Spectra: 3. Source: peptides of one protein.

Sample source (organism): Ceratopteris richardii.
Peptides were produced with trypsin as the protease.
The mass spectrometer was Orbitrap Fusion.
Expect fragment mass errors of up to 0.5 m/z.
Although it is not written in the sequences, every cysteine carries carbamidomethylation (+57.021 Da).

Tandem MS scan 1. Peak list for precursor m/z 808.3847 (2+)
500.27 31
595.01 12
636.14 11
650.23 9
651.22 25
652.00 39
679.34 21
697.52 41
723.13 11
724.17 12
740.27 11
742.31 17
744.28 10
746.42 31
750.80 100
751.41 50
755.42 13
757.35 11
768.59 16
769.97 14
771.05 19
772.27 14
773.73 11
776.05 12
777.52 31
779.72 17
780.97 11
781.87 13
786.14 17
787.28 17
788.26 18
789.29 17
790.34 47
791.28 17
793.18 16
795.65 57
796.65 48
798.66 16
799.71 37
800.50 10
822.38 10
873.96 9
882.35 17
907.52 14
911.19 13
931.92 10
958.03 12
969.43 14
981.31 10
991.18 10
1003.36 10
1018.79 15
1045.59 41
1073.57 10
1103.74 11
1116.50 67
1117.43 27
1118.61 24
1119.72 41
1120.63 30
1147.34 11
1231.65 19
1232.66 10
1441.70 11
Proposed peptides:
1. DRLDFFWFQGER [0.99]
Interpreted peaks:
500.27 31 b4
595.01 12 unknown
636.14 11 y5
650.23 9 unknown
651.22 25 unknown
652.00 39 unknown
679.34 21 unknown
697.52 41 unknown
723.13 11 unknown
724.17 12 unknown
740.27 11 unknown
742.31 17 unknown
744.28 10 unknown
746.42 31 unknown
750.80 100 y11^2
751.41 50 unknown
755.42 13 unknown
757.35 11 unknown
768.59 16 unknown
769.97 14 unknown
771.05 19 unknown
772.27 14 unknown
773.73 11 unknown
776.05 12 unknown
777.52 31 unknown
779.72 17 unknown
780.97 11 unknown
781.87 13 unknown
786.14 17 unknown
787.28 17 unknown
788.26 18 unknown
789.29 17 unknown
790.34 47 unknown
791.28 17 unknown
793.18 16 unknown
795.65 57 unknown
796.65 48 unknown
798.66 16 unknown
799.71 37 precursor-H2O^2
800.50 10 unknown
822.38 10 y6
873.96 9 unknown
882.35 17 unknown
907.52 14 unknown
911.19 13 unknown
931.92 10 unknown
958.03 12 unknown
969.43 14 y7
981.31 10 unknown
991.18 10 unknown
1003.36 10 unknown
1018.79 15 unknown
1045.59 41 unknown
1073.57 10 unknown
1103.74 11 unknown
1116.50 67 y8
1117.43 27 y8 M+1
1118.61 24 unknown
1119.72 41 unknown
1120.63 30 unknown
1147.34 11 unknown
1231.65 19 y9
1232.66 10 y9 M+1
1441.70 11 b11

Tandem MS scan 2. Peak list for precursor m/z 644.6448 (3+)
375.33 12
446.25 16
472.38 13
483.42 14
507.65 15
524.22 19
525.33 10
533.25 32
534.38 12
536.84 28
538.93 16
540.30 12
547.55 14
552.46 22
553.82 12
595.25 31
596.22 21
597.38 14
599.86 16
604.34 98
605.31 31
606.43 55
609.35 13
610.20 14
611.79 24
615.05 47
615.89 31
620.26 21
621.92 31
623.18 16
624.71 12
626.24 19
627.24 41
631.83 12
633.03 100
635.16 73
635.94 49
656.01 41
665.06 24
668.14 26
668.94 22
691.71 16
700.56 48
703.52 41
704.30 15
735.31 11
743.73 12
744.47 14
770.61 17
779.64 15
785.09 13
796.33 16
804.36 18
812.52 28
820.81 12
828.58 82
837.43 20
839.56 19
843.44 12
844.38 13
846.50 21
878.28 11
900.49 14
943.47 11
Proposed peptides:
1. HVMWGNAFANTVASANNK [0.99]
Interpreted peaks:
375.33 12 y3
446.25 16 y4
472.38 13 b8^2
483.42 14 unknown
507.65 15 unknown
524.22 19 unknown
525.33 10 unknown
533.25 32 y5
534.38 12 y5 M+1
536.84 28 unknown
538.93 16 unknown
540.30 12 unknown
547.55 14 unknown
552.46 22 unknown
553.82 12 unknown
595.25 31 unknown
596.22 21 unknown
597.38 14 unknown
599.86 16 unknown
604.34 98 y6
605.31 31 y6 M+1
606.43 55 unknown
609.35 13 unknown
610.20 14 unknown
611.79 24 unknown
615.05 47 unknown
615.89 31 unknown
620.26 21 unknown
621.92 31 unknown
623.18 16 unknown
624.71 12 unknown
626.24 19 unknown
627.24 41 unknown
631.83 12 unknown
633.03 100 unknown
635.16 73 unknown
635.94 49 unknown
656.01 41 unknown
665.06 24 b12^2
668.14 26 unknown
668.94 22 unknown
691.71 16 unknown
700.56 48 b13^2
703.52 41 y7
704.30 15 unknown
735.31 11 unknown
743.73 12 unknown
744.47 14 unknown
770.61 17 unknown
779.64 15 b15^2
785.09 13 unknown
796.33 16 b7
804.36 18 y8
812.52 28 unknown
820.81 12 unknown
828.58 82 unknown
837.43 20 unknown
839.56 19 unknown
843.44 12 unknown
844.38 13 unknown
846.50 21 unknown
878.28 11 unknown
900.49 14 unknown
943.47 11 b8

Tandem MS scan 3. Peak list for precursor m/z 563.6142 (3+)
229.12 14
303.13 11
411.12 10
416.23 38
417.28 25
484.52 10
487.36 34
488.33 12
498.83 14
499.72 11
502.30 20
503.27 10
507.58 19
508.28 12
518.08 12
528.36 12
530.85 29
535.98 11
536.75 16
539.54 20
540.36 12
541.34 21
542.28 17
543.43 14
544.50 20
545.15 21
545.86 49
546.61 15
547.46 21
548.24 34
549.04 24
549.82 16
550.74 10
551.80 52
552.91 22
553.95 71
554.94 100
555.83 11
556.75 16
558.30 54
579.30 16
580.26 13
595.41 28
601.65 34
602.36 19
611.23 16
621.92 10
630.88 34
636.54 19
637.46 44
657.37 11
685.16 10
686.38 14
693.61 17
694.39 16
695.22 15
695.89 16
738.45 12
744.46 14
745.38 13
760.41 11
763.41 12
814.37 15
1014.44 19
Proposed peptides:
1. EAVEAEGGAMSVAALQR [0.99]
Interpreted peaks:
229.12 14 unknown
303.13 11 y2
411.12 10 b4-H2O
416.23 38 y3
417.28 25 unknown
484.52 10 unknown
487.36 34 y4
488.33 12 y4 M+1
498.83 14 unknown
499.72 11 unknown
502.30 20 y10^2
503.27 10 unknown
507.58 19 unknown
508.28 12 unknown
518.08 12 unknown
528.36 12 unknown
530.85 29 y11^2
535.98 11 unknown
536.75 16 unknown
539.54 20 unknown
540.36 12 unknown
541.34 21 unknown
542.28 17 unknown
543.43 14 unknown
544.50 20 unknown
545.15 21 unknown
545.86 49 unknown
546.61 15 unknown
547.46 21 unknown
548.24 34 unknown
549.04 24 unknown
549.82 16 unknown
550.74 10 unknown
551.80 52 unknown
552.91 22 unknown
553.95 71 unknown
554.94 100 unknown
555.83 11 unknown
556.75 16 unknown
558.30 54 y5
579.30 16 unknown
580.26 13 unknown
595.41 28 y12^2
601.65 34 b13^2
602.36 19 unknown
611.23 16 b6-H2O
621.92 10 unknown
630.88 34 y13^2
636.54 19 unknown
637.46 44 b14^2
657.37 11 y6
685.16 10 unknown
686.38 14 b7 or y14-H2O^2
693.61 17 unknown
694.39 16 unknown
695.22 15 unknown
695.89 16 unknown
738.45 12 unknown
744.46 14 y7
745.38 13 unknown
760.41 11 unknown
763.41 12 unknown
814.37 15 b9
1014.44 19 unknown

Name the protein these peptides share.
Uncharacterized protein (KP509_21G072300, A0A8T2SBT5).

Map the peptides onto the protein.
DRLDFFWFQGER (92-103), EAVEAEGGAMSVAALQR (374-390), HVMWGNAFANTVASANNK (473-490).

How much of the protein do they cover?
47/540 residues (9%).